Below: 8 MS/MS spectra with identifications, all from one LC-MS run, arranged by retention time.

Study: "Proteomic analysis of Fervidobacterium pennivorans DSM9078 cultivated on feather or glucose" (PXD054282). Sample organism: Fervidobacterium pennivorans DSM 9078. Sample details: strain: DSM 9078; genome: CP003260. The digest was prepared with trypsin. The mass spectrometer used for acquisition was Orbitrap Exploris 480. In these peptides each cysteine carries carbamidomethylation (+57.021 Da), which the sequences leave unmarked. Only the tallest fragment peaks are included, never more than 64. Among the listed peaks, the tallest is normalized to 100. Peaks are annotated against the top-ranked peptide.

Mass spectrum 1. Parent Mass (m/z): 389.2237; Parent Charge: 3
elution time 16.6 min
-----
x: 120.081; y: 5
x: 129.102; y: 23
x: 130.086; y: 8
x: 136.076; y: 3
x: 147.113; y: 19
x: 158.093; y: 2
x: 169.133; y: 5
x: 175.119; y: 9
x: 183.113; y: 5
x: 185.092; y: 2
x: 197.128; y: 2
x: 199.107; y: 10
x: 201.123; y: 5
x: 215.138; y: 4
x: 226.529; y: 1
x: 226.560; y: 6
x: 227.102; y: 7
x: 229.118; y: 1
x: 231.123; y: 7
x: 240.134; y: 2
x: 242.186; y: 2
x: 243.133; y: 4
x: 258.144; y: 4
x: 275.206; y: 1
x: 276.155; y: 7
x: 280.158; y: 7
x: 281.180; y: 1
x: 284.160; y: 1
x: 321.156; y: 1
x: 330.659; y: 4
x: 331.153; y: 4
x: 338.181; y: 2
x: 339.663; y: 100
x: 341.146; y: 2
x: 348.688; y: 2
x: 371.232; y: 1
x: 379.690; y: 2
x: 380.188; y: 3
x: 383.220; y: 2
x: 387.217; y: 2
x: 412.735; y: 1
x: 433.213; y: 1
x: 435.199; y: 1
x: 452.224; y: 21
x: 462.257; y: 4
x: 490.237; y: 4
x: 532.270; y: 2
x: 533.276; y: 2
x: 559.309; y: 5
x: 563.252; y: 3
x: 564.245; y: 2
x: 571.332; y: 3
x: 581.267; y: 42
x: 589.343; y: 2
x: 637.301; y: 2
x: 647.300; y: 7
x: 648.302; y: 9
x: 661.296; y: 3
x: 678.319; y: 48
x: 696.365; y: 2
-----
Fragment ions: 147.11 [y_1]; 276.16 [y_2]; 462.26 [y_4]; 559.31 [y_5]; 280.16 [y_5^2]; 696.37 [y_6]; 348.69 [y_6^2]; 412.74 [y_7^2]; 229.12 [b_2]; 129.10 [y_1-18]; 130.09 [y_1-17]; 258.14 [y_2-18]; 589.34 [b_5-18]; 387.22 [b_7-18^2]; 201.12 [a_2]; 383.22 [prec-18^3]
Call: EVLKHPSVEK
Assignment confidence: 0.99
Molecular formula: C52H88N14O16 | Error: -0.9 ppm | Protein's organism: Fervidobacterium pennivorans

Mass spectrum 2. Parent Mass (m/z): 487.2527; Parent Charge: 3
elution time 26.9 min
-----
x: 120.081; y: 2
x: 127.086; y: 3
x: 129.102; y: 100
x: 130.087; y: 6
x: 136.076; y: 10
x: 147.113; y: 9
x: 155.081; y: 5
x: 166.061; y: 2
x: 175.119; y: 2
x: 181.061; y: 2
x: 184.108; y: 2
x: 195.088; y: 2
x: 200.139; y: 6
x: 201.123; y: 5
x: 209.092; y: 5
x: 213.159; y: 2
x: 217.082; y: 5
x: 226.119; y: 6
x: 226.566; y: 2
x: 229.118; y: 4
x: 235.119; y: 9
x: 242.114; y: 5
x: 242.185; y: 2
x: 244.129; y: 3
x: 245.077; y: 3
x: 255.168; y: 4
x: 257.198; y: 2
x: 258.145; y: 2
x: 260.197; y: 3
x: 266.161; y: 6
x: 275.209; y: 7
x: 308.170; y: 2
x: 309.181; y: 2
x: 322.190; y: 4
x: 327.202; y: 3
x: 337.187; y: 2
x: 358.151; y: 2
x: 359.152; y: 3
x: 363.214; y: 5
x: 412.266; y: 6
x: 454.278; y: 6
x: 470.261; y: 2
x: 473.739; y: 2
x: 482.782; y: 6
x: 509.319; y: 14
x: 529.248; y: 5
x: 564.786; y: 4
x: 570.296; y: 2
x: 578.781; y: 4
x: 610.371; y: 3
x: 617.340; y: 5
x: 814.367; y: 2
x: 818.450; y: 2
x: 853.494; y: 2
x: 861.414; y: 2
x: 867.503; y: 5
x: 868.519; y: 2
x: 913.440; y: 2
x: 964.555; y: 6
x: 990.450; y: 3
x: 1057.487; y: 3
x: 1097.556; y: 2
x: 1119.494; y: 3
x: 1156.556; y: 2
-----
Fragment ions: 147.11 [y_1]; 260.20 [y_2]; 454.28 [y_4]; 617.34 [y_5]; 861.41 [y_7]; 990.45 [y_8]; 1119.49 [y_9]; 242.19 [b_2]; 129.10 [y_1-18]; 130.09 [y_1-17]; 136.08 [immonium Y]
Call: IKVEEDEYGHLK
Assignment confidence: 0.90
Molecular formula: C65H102N16O22 | Error: +0.6 ppm | Protein's organism: Fervidobacterium pennivorans

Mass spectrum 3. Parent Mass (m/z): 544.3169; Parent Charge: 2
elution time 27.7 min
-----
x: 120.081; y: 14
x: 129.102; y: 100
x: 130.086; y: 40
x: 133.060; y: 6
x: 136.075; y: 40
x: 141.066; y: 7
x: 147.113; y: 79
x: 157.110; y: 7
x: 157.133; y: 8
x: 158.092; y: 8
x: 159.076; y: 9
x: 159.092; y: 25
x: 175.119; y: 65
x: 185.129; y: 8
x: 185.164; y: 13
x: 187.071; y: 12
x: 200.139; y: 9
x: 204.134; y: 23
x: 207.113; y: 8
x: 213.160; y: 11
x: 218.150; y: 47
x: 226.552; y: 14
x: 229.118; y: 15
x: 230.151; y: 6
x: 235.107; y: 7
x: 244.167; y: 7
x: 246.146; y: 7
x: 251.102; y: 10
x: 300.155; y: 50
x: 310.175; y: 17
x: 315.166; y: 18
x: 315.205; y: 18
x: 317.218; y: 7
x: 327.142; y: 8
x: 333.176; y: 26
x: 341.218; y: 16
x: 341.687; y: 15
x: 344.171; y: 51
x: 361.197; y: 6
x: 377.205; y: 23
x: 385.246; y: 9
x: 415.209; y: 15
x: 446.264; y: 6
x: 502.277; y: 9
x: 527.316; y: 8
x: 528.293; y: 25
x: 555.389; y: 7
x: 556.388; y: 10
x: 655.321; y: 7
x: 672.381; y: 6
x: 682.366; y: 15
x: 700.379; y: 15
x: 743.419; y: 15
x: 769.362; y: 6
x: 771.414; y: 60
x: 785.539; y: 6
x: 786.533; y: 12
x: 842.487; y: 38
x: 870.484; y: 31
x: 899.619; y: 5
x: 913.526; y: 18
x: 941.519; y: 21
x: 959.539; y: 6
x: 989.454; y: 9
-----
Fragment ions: 147.11 [y_1]; 218.15 [y_2]; 317.22 [y_3]; 502.28 [b_4]; 700.38 [b_6]; 771.41 [b_7]; 870.48 [b_8]; 941.52 [b_9]; 129.10 [y_1-18]; 130.09 [y_1-17]; 200.14 [y_2-18]; 682.37 [b_6-18]; 341.69 [b_6-18^2]; 377.21 [b_7-18^2]; 672.38 [a_6]; 743.42 [a_7]; 842.49 [a_8]; 913.53 [a_9]; 300.16 [internal TPT]; 120.08 [immonium F]
Call: RFPTPTAVAK
Assignment confidence: 0.99
Molecular formula: C50H82N14O13 | Error: +0.6 ppm | Protein's organism: Fervidobacterium pennivorans
Likely co-fragmented peptide: VGYNGPCPPK (2+, m/z 544.76): 244.17 [y_2]; 341.22 [y_3]; 655.32 [y_6]; 769.36 [y_7]; 989.45 [y_9]

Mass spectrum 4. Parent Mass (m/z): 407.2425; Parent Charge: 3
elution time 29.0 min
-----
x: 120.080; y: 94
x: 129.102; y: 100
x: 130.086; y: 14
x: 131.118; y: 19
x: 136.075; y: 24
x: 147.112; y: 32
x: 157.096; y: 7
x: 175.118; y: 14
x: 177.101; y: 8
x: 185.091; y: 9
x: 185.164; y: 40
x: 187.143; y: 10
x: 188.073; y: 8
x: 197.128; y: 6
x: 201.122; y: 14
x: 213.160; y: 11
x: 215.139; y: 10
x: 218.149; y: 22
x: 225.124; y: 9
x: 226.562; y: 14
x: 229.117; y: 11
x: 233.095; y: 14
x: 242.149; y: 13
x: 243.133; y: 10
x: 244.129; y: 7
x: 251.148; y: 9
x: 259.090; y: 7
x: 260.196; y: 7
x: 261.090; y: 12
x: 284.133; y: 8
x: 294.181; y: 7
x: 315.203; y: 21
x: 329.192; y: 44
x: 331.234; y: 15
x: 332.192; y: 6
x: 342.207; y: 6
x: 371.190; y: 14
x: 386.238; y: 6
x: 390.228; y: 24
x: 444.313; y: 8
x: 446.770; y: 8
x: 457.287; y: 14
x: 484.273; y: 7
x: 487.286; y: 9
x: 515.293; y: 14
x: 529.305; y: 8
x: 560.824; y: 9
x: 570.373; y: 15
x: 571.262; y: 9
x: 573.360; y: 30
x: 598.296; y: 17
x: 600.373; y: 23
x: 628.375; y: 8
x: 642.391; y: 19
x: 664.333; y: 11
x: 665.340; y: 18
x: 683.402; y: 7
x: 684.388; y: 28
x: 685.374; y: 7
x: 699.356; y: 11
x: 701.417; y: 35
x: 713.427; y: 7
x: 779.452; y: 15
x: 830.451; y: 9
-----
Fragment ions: 147.11 [y_1]; 529.31 [y_4]; 642.39 [y_5]; 779.45 [y_6]; 390.23 [y_6^2]; 446.77 [y_7^2]; 560.82 [y_9^2]; 229.12 [b_2]; 129.10 [y_1-18]; 130.09 [y_1-17]; 201.12 [a_2]
Call: VEVIHLERPK
Assignment confidence: 0.90
Molecular formula: C55H94N16O15 | Error: -2.3 ppm | Protein's organism: Fervidobacterium pennivorans
Likely co-fragmented peptide: IQEIIAK (2+, m/z 407.75): 218.15 [y_2]; 242.15 [b_2]; 331.23 [y_3]; 371.19 [b_3]; 484.27 [b_4]; 573.36 [y_5]; 701.42 [y_6]

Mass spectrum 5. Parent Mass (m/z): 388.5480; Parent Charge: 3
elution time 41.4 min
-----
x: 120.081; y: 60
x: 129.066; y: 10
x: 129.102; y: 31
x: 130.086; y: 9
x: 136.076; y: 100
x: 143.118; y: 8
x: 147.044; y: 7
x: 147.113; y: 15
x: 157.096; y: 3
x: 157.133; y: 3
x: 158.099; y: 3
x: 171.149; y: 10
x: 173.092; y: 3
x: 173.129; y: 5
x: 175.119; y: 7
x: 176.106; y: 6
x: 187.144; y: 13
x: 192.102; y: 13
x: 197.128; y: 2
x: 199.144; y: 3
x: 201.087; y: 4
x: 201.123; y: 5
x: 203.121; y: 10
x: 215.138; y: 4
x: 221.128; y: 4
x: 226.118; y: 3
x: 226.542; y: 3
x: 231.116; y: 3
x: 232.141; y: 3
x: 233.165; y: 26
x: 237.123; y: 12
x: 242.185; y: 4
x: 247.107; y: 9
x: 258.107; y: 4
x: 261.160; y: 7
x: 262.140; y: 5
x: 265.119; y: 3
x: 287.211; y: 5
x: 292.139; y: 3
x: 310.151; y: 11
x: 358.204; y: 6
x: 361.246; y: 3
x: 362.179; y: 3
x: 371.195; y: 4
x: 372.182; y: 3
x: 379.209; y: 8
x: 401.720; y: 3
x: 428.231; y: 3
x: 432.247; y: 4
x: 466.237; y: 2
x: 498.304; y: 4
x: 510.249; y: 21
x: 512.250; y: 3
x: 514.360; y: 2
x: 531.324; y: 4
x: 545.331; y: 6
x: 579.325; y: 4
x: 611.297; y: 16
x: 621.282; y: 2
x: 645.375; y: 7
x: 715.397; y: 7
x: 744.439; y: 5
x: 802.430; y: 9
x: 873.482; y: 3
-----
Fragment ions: 147.11 [y_1]; 262.14 [y_2]; 715.40 [y_6]; 358.20 [y_6^2]; 802.43 [y_7]; 401.72 [y_7^2]; 129.10 [y_1-18]; 130.09 [y_1-17]; 221.13 [a_2]; 120.08 [immonium F]
Call: FTLSPDKIDK
Assignment confidence: 0.90
Molecular formula: C53H86N12O17 | Error: -1.0 ppm | Protein's organism: Fervidobacterium pennivorans
Likely co-fragmented peptide: YGAEVFHTLK (3+, m/z 388.87): 361.25 [y_3]; 498.30 [y_4]; 645.38 [y_5]; 744.44 [y_6]; 873.48 [y_7]

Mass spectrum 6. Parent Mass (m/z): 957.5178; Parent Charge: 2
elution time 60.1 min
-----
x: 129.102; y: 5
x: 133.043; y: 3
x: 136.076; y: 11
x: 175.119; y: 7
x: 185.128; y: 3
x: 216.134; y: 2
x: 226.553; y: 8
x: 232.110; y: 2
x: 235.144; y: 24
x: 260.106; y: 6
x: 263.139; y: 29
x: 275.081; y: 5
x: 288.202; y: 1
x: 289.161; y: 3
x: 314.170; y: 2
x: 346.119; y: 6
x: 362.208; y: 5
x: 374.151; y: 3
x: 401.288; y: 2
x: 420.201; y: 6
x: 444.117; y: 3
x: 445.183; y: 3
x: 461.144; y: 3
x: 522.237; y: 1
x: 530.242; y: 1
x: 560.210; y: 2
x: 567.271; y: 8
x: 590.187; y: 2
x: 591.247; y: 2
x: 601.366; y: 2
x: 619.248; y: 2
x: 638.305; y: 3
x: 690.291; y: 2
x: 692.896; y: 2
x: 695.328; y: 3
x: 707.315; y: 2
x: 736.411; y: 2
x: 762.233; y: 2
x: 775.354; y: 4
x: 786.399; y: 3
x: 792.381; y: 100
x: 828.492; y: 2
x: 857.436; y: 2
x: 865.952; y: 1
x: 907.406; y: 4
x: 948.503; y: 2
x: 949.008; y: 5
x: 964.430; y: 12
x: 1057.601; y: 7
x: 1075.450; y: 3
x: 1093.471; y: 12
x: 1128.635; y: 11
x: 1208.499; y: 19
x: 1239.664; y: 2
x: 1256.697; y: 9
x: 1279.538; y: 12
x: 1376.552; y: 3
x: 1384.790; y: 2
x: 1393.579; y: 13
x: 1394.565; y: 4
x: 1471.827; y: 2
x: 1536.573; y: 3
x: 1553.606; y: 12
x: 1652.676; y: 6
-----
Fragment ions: 175.12 [y_1]; 288.20 [y_2]; 401.29 [y_3]; 601.37 [y_5]; 828.49 [y_7]; 1057.60 [y_9]; 1128.64 [y_10]; 1256.70 [y_11]; 1384.79 [y_12]; 692.90 [y_12^2]; 1471.83 [y_13]; 736.41 [y_13^2]; 185.13 [b_2]; 314.17 [b_3]; 530.24 [b_5]; 786.40 [b_7]; 857.44 [b_8]; 1239.66 [y_11-17]; 948.50 [prec-18^2]; 949.01 [prec-17^2]
Call: LAEESKQATQNIAEILR
Assignment confidence: 0.99
Molecular formula: C81H140N24O29 | Error: -0.4 ppm | Protein's organism: Fervidobacterium pennivorans
Likely co-fragmented peptide: YVVCNADEGDPGAFMNR (2+, m/z 957.91): 263.14 [b_2]; 289.16 [y_2]; 362.21 [b_3]; 420.20 [y_3]; 522.24 [b_4]; 567.27 [y_4]; 638.31 [y_5]; 695.33 [y_6]; 707.32 [b_6]; 792.38 [y_7]; 907.41 [y_8]; 964.43 [y_9]; 1093.47 [y_10]; 1208.50 [y_11]; 1279.54 [y_12]; 1393.58 [y_13]; 1553.61 [y_14]; 1652.68 [y_15]

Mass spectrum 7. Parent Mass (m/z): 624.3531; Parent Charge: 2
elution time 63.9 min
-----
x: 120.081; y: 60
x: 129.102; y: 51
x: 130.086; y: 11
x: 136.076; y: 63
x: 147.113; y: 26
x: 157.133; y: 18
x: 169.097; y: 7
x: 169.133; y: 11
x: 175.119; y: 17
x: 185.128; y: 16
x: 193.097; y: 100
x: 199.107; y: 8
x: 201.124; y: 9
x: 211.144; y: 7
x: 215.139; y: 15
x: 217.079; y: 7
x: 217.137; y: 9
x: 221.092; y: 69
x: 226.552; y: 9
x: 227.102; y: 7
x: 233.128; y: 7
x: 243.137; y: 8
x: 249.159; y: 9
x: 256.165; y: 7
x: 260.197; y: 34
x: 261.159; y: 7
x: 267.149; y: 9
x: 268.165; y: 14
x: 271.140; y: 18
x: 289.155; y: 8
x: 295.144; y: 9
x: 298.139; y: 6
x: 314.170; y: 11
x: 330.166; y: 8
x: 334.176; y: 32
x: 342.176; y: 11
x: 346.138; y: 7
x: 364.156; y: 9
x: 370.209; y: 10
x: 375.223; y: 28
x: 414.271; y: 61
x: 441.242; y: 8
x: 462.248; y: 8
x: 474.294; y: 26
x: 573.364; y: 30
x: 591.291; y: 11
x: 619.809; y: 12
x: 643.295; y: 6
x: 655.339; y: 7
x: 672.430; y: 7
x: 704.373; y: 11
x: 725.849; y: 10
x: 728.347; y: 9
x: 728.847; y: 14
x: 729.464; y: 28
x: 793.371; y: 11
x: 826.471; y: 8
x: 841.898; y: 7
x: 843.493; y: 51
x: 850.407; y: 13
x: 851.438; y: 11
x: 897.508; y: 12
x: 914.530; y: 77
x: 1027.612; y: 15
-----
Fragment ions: 147.11 [y_1]; 260.20 [y_2]; 375.22 [y_3]; 474.29 [y_4]; 573.36 [y_5]; 672.43 [y_6]; 843.49 [y_8]; 914.53 [y_9]; 1027.61 [y_10]; 221.09 [b_2]; 334.18 [b_3]; 129.10 [y_1-18]; 130.09 [y_1-17]; 826.47 [y_8-17]; 897.51 [y_9-17]; 193.10 [a_2]; 157.13 [internal IA-28]; 185.13 [internal IA]; 256.17 [internal GVV]; 271.14 [internal NGV]; 314.17 [internal VVD]; 342.18 [internal ANGV]; 370.21 [internal NGVV]; 136.08 [immonium Y]
Call: GYIANGVVVDLK
Assignment confidence: 0.99
Molecular formula: C57H94N14O17 | Error: -0.4 ppm | Protein's organism: Fervidobacterium pennivorans

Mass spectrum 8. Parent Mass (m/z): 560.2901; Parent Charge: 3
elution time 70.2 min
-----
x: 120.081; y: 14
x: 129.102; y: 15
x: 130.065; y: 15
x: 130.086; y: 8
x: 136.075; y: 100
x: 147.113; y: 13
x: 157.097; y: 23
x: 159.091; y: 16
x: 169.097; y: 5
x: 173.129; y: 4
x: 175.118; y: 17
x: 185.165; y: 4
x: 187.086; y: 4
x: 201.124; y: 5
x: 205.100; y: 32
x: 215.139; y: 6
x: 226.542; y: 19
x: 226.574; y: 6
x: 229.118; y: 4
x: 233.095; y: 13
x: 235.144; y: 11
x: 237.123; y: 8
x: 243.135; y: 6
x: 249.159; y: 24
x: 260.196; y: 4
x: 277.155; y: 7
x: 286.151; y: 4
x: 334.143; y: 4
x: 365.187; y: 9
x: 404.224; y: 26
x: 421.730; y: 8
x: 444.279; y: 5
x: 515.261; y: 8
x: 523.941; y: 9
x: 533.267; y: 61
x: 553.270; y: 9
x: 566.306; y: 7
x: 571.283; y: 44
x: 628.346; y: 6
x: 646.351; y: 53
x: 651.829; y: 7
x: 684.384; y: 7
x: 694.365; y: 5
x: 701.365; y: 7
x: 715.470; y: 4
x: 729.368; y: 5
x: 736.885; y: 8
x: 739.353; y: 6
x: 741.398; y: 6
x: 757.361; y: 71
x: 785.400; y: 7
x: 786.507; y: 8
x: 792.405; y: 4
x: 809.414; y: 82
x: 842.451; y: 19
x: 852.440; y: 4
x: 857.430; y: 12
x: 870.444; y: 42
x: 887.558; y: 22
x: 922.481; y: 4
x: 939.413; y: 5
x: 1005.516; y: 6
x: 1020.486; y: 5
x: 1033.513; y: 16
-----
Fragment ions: 175.12 [y_1]; 404.22 [y_3]; 533.27 [y_4]; 646.35 [y_5]; 809.41 [y_6]; 571.28 [b_5]; 757.36 [b_6]; 870.44 [b_7]; 1033.51 [b_8]; 515.26 [y_4-18]; 628.35 [y_5-18]; 553.27 [b_5-18]; 739.35 [b_6-18]; 852.44 [b_7-18]; 729.37 [a_6]; 842.45 [a_7]; 1005.52 [a_8]; 201.12 [internal LD-28]; 215.14 [internal IE-28]; 229.12 [internal LD]; 243.14 [internal IE]; 249.16 [internal IY-28]; 277.16 [internal IY]; 136.08 [immonium Y]; 159.09 [immonium W]
Call: EGRLDWIYIETQR
Assignment confidence: 0.99
Molecular formula: C75H115N21O23 | Error: +0.6 ppm | Protein's organism: Fervidobacterium pennivorans
Likely co-fragmented peptide: VYYQFFPR (2+, m/z 560.28): 566.31 [y_4]; 694.37 [y_5]; 857.43 [y_6]; 1020.49 [y_7]